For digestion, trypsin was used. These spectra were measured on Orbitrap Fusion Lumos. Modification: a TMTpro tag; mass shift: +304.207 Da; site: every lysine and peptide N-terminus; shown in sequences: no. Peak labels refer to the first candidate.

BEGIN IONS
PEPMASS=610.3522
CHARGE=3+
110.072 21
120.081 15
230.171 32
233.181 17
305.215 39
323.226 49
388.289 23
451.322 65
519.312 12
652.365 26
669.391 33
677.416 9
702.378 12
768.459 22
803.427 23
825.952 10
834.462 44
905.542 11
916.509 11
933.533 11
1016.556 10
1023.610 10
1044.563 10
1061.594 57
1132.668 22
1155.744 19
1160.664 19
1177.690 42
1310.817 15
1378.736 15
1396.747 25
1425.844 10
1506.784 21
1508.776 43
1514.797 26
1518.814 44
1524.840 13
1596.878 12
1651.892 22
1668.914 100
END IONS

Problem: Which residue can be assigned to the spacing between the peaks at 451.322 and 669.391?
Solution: With a residue mass of 218.069, tryptophan (W) with dioxidation matches the gap of 218.069.

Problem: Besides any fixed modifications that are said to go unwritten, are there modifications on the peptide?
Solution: Yes, namely dioxidation on W8.

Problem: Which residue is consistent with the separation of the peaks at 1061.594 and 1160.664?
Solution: gap=99.070; residue=valine (V); residue mass=99.068

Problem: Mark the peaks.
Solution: y1 +K 451.322, y2 +W[+31.9898] 669.391, y3 +V 768.459, b5 933.533, b6 +Q 1061.594, b7 +V 1160.664, b8 +W[+31.9898] 1378.736, y2-NH3 652.365, b3-NH3 702.378, b4-NH3 803.427, b5-NH3 916.509, b6-NH3 1044.563, a5 905.542, a7 1132.668, intact tag 305.215

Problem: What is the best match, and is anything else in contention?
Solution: ERETLQVW[+31.9898]K, probability 90%